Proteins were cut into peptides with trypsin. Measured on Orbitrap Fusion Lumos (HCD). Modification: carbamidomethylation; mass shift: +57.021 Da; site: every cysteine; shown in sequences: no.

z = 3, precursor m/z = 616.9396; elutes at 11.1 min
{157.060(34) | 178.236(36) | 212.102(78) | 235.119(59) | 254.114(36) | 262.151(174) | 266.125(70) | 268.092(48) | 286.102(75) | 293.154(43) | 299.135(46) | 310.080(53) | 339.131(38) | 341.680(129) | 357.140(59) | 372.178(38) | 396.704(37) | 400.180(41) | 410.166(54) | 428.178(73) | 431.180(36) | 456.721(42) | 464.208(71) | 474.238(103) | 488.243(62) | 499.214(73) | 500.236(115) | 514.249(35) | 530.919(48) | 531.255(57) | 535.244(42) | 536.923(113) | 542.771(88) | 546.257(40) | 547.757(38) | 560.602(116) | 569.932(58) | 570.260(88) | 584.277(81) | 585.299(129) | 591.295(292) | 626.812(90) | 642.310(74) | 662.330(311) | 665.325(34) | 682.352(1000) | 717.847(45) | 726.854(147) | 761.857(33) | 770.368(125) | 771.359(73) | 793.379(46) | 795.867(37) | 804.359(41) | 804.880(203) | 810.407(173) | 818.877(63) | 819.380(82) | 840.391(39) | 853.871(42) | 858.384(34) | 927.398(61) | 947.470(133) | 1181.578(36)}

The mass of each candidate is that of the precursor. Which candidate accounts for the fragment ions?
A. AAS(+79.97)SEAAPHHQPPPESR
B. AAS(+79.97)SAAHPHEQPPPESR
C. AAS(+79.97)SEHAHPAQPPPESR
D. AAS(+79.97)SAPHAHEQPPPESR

A, AAS(+79.97)SEAAPHHQPPPESR. b and y ions matched: 18 for A, 11 for B, 12 for C and 11 for D.

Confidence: very high
Annotated peaks: 262.151 is y2; 488.243 is y4; 585.299 is y5; 293.154 is y5^2+; 682.352 is y6; 341.680 is y6^2+; 810.407 is y7; 947.470 is y8; 474.238 is y8^2+; 542.771 is y9^2+; 1181.578 is y10; 591.295 is y10^2+; 626.812 is y11^2+; 662.330 is y12^2+; 726.854 is y13^2+; 770.368 is y14^2+; 853.871 is y15^2+; 310.080 is b3; 665.325 is y6-NH3; 793.379 is y7-NH3; 396.704 is y7-H2O^2+; 717.847 is y13-H2O^2+; 761.857 is y14-NH3^2+; 804.880 is y15-H3PO4^2+; 840.391 is y16-H3PO4^2+; 212.102 is b3-H3PO4; 299.135 is b4-H3PO4; 428.178 is b5-H3PO4; 499.214 is b6-H3PO4; 804.359 is b9-H3PO4; 535.244 is b11-H3PO4^2+; 584.277 is precursor-H3PO4^3+; 235.119 is int. PH; 266.125 is int. HQ; 372.178 is int. PHH; 500.236 is int. PHHQ